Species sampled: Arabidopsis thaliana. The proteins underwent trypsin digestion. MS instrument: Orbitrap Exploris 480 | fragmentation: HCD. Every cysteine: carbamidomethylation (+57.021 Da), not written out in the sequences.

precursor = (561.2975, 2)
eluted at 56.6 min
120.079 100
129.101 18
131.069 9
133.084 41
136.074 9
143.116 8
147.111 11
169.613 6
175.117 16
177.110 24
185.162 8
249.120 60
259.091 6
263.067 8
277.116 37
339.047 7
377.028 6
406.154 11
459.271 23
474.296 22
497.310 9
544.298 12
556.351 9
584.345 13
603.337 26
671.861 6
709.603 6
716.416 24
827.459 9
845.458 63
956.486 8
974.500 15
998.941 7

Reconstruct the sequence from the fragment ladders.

Neutral precursor mass: 1120.580 Da, from m/z 561.2975 at charge 2+.

Stepping through the y ions from the C-terminus, beginning from water plus a proton (19.018):
y1 175.117: +156.099 = R
y(n) 474.296: +299.179 = possibly L/I + W (order not shown)
y(n) 603.337: +129.041 = E
y(n) 716.416: +113.079 = L/I
y(n) 845.458: +129.042 = E
y(n) 974.500: +129.042 = E
Last y ion to whole peptide (MH+): 147.09 = F

b series read N-terminus first; origin at a proton (1.007):
b2 277.116: +276.109 = possibly E + F (order not shown)
b3 406.154: +129.038 = E

Putting the steps together: FEELE[299.179]R. This is not a full sequence. L = Leu or Ile.

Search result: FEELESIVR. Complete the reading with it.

299.179 = SIV (calculated 299.185)
Calculated mass 1120.576 Da; observed 1120.580 Da.

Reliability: 99%
Annotated peaks: Imm-F at 120.08, y7 at 845.46, a2 at 249.12, b2 at 277.12, y5 at 603.34, y6 at 716.42, y4 at 474.30, y1 at 175.12, y8 at 974.50, b3 at 406.15, y8-H2O at 956.49